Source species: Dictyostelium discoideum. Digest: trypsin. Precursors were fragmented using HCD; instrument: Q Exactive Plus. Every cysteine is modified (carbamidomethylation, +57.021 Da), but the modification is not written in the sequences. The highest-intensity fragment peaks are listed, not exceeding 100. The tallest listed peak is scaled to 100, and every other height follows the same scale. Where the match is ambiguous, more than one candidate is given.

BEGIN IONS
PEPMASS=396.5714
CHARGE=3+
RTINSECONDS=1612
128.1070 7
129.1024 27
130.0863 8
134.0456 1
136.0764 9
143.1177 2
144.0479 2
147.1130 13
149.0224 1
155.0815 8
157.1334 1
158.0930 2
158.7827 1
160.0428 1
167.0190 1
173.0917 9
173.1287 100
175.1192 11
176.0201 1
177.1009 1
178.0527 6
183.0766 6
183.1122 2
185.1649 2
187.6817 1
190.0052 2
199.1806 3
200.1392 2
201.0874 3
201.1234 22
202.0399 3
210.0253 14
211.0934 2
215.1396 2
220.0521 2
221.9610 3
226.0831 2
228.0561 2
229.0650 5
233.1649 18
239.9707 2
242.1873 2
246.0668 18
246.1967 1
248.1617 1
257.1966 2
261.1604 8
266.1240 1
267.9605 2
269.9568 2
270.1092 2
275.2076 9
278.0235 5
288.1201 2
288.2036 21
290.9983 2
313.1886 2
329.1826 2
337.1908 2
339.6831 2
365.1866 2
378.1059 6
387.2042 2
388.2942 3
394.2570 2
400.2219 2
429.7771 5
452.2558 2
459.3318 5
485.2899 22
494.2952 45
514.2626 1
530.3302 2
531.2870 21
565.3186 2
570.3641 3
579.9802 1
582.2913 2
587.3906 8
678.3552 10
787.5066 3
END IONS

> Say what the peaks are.
147.11 = y1 +K, 275.21 = y2 +K, 388.29 = y3 +I, 459.33 = y4 +A, 587.39 = y5 +Q, 787.51 = y7 +SL, 394.26 = y7^2+, 429.78 = y8^2+ +A, 494.30 = y9^2+ +E, 201.12 = b2 +SI, 129.10 = y1-H2O, 130.09 = y1-NH3, 257.20 = y2-H2O, 570.36 = y5-NH3, 485.29 = y9-H2O^2+, 183.11 = b2-H2O, 173.13 = a2, 173.09 = internal EA-CO, 183.08 = internal EA-H2O, 201.09 = internal EA, 242.19 = internal IK, 270.11 = internal EAS-H2O, 288.12 = internal EAS, 313.19 = internal LQA, 329.18 = internal SLQ, 400.22 = internal ASLQ

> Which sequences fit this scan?
  SIEASLQAIKK, probability 0.99

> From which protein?
Large ribosomal subunit protein uL3 (rpl3, P34113), residues 146 to 156.

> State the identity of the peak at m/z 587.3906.
The identity of the m/z 587.3906 peak is y5: the last 5 residues (QAIKK), charge 1+.

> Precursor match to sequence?
The calculated m/z equals 396.5713; accordingly, the error equals +0.2 ppm.